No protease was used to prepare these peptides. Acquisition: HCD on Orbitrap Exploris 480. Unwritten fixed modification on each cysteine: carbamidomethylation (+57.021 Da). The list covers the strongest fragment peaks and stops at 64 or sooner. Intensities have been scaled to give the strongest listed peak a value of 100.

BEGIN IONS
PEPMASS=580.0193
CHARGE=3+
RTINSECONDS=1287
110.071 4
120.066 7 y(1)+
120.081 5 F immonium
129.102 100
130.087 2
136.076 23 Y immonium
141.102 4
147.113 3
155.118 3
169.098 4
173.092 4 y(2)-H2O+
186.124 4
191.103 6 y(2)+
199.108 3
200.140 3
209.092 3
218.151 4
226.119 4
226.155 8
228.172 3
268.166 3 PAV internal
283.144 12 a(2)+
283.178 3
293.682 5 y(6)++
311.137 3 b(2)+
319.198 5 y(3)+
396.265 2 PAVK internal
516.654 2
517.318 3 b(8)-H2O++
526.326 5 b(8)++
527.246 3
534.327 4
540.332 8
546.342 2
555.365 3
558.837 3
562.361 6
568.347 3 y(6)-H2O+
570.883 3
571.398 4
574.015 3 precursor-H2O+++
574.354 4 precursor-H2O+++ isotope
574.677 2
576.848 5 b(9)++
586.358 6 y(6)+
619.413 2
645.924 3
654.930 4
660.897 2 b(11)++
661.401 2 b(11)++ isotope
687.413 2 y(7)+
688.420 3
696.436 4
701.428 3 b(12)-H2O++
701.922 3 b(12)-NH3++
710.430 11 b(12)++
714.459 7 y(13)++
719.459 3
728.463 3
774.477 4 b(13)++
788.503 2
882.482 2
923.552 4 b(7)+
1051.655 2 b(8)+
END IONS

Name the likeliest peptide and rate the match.
YFKLRSKKTPAVKAT [99%]

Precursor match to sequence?
Theoretical m/z = 580.0173, thus error = +3.4 ppm.

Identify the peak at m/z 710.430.
The peak at m/z 710.430 belongs to b(12)++, i.e. the first 12 residues (YFKLRSKKTPAV), charge 2+.

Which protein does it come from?
ATP synthase F(0) complex subunit k, mitochondrial (ATP5MK, Q96IX5), residues 44 to 58.

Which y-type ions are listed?
y1, y2, y3, y6, y7 and y13.